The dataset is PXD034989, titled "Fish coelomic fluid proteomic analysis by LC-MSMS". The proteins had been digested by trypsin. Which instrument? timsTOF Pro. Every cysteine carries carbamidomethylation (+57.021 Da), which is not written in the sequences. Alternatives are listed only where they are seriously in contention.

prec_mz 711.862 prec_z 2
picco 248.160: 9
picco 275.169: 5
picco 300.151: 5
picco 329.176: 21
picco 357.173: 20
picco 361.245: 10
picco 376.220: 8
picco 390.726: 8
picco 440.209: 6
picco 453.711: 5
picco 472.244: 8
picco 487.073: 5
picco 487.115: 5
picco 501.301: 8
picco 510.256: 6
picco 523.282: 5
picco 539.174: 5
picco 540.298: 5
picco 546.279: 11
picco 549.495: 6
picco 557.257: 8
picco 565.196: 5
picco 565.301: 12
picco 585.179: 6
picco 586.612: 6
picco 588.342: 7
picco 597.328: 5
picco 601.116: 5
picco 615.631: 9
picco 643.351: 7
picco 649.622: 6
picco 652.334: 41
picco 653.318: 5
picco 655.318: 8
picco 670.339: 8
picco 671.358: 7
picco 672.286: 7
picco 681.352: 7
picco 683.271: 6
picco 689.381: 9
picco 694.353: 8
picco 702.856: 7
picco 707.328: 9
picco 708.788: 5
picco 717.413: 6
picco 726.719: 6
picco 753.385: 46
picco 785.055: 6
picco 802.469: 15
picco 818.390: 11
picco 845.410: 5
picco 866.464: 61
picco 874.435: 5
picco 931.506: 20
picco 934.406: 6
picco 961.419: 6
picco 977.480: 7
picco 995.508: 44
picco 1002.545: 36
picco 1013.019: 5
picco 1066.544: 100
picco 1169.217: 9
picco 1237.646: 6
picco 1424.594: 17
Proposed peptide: GEGIAELTSGM(ox)ITK - confident, 99%
Molecular formula: C59H103N15O23S | Backbone bonds with an ion: 8 of 13 | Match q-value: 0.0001 | Stretches of unproven order: G1-I4, G10-M11, T13-K14
Fragment matches:
picco 248.160: 9 (y2)
picco 275.169: 5 (none)
picco 300.151: 5 (none)
picco 329.176: 21 (none)
picco 357.173: 20 (b4)
picco 361.245: 10 (y3)
picco 376.220: 8 (none)
picco 390.726: 8 (none)
picco 440.209: 6 (none)
picco 453.711: 5 (none)
picco 472.244: 8 (none)
picco 487.073: 5 (none)
picco 487.115: 5 (none)
picco 501.301: 8 (y5-CH4SO)
picco 510.256: 6 (none)
picco 523.282: 5 (none)
picco 539.174: 5 (none)
picco 540.298: 5 (none)
picco 546.279: 11 (none)
picco 549.495: 6 (none)
picco 557.257: 8 (b6)
picco 565.196: 5 (none)
picco 565.301: 12 (y5)
picco 585.179: 6 (none)
picco 586.612: 6 (none)
picco 588.342: 7 (none)
picco 597.328: 5 (none)
picco 601.116: 5 (none)
picco 615.631: 9 (none)
picco 643.351: 7 (none)
picco 649.622: 6 (none)
picco 652.334: 41 (y6)
picco 653.318: 5 (none)
picco 655.318: 8 (none)
picco 670.339: 8 (b7)
picco 671.358: 7 (none)
picco 672.286: 7 (none)
picco 681.352: 7 (none)
picco 683.271: 6 (none)
picco 689.381: 9 (y7-CH4SO)
picco 694.353: 8 (none)
picco 702.856: 7 (precursor-H2O++)
picco 707.328: 9 (none)
picco 708.788: 5 (none)
picco 717.413: 6 (none)
picco 726.719: 6 (none)
picco 753.385: 46 (y7)
picco 785.055: 6 (none)
picco 802.469: 15 (y8-CH4SO)
picco 818.390: 11 (none)
picco 845.410: 5 (none)
picco 866.464: 61 (y8)
picco 874.435: 5 (none)
picco 931.506: 20 (y9-CH4SO)
picco 934.406: 6 (none)
picco 961.419: 6 (none)
picco 977.480: 7 (none)
picco 995.508: 44 (y9)
picco 1002.545: 36 (y10-CH4SO)
picco 1013.019: 5 (none)
picco 1066.544: 100 (y10)
picco 1169.217: 9 (none)
picco 1237.646: 6 (none)
picco 1424.594: 17 (none)